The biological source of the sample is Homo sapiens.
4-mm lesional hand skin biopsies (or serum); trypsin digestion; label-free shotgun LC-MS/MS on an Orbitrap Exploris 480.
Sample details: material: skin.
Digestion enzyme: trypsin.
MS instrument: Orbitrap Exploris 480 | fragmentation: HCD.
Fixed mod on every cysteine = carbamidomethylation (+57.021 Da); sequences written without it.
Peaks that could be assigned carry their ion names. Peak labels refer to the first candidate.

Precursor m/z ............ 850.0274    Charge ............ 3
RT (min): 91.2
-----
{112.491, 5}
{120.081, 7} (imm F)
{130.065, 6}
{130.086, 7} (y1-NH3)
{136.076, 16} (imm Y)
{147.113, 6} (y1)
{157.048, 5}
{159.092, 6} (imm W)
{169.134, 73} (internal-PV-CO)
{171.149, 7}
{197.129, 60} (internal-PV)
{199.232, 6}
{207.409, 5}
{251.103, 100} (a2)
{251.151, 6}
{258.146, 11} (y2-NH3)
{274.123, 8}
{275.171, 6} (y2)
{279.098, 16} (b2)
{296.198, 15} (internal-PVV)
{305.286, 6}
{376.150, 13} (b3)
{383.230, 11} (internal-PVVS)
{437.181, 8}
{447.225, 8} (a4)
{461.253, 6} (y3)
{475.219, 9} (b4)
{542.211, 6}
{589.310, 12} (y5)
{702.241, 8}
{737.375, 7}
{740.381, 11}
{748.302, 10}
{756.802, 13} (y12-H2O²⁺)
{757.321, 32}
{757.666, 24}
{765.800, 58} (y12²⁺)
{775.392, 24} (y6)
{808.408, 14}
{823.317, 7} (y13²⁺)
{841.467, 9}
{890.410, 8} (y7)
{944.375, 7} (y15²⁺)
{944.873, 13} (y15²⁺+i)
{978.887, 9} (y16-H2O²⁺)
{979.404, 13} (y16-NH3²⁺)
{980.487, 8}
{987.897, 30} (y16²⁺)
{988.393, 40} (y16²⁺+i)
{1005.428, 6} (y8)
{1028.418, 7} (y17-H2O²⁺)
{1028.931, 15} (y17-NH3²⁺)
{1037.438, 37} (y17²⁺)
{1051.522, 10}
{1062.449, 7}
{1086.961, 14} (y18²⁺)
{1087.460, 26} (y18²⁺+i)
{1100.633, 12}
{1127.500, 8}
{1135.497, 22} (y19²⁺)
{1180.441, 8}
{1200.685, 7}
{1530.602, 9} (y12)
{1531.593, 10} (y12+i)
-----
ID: DYPVVSIEDPFDQDDWGAWQK with a potassium ion in place of a proton (+37.956 Da); the site is not settled (prob. 0.90)
Organism: Homo sapiens
Measured neutral mass: 2547.060 Da